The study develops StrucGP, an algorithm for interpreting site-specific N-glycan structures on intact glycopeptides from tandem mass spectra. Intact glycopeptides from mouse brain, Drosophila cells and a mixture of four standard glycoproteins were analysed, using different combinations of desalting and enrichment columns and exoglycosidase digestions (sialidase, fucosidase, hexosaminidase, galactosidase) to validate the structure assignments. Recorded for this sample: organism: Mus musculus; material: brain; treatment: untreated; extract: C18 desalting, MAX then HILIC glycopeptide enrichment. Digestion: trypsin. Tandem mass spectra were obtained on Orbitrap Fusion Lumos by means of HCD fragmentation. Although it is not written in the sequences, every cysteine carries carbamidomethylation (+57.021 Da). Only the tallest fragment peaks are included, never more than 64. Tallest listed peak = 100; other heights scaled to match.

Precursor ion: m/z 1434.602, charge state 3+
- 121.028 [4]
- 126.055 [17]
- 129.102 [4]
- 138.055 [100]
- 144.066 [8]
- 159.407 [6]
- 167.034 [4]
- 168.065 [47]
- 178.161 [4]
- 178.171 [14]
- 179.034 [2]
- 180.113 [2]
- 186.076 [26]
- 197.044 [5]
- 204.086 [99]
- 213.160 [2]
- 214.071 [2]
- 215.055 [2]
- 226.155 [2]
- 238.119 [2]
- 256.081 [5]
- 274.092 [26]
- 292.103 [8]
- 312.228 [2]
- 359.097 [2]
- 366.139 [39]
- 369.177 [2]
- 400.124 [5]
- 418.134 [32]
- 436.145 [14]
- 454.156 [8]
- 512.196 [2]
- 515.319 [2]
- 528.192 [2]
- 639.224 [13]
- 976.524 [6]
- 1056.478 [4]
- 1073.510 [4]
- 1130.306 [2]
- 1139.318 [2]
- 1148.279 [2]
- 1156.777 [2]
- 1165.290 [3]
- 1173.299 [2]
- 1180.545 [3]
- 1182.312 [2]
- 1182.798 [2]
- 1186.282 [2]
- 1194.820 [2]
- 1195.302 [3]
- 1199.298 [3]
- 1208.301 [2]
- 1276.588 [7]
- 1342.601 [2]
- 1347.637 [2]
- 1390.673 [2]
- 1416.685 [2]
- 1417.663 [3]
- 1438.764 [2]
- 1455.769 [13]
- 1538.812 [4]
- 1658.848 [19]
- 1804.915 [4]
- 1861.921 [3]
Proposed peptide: VLVAPPSEEAN(HexNAc5Hex5Fuc1NeuAc3)TTK isolated at M+1 [0.90]
Molecular formula: C172H282N24O101; Monoisotopic mass: 4299.7668 Da; Backbone bonds with an ion: 3 of 13; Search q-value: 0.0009; Protein's organism: Mus musculus; Measured neutral mass: 4300.784 Da (M+1 peak); Residues the ladder does not order: V1-L2, P5-K14
Fragment matches: [(129.102, "y1-H2O"), (138.055, "HexNAc fragment"), (144.066, "HexNAc fragment"), (168.065, "HexNAc-2H2O"), (186.076, "HexNAc-H2O"), (204.086, "HexNAc"), (213.160, "b2"), (274.092, "NeuAc-H2O"), (292.103, "NeuAc"), (312.228, "b3"), (366.139, "HexHexNAc"), (512.196, "HexHexNAcFuc"), (528.192, "Hex2HexNAc"), (1056.478, "y10-NH3"), (1073.510, "y10"), (1455.769, "Y0"), (1658.848, "Y1"), (1804.915, "Y1+Fuc"), (1861.921, "Y2")]